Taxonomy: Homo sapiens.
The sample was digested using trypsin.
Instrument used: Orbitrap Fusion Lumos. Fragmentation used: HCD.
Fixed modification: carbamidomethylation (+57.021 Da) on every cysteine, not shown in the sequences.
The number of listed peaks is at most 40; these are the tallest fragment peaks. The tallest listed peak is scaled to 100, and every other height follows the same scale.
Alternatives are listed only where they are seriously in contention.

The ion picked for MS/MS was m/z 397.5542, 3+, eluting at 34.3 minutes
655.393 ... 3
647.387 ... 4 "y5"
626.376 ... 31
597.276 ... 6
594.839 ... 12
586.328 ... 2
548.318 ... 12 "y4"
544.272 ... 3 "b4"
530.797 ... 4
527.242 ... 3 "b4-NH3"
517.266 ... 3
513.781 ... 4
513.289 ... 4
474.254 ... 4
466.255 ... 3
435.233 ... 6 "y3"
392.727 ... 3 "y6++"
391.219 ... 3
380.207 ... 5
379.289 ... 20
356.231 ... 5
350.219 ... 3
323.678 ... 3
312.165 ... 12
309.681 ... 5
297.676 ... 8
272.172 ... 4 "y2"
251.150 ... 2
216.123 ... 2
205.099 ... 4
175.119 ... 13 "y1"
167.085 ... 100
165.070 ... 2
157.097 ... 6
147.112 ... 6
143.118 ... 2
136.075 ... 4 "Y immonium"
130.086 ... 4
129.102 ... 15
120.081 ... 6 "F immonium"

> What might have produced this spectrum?
- KFMHVLYPR (prob. 99%)

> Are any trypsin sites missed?
The sequence shows 1: after K1.

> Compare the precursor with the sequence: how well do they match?
The error is -1.9 ppm relative to the theoretical m/z of 397.5549.

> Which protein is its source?
Protein YIPF6 (YIPF6, Q96EC8), residues 72 to 80.

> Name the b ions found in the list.
b4.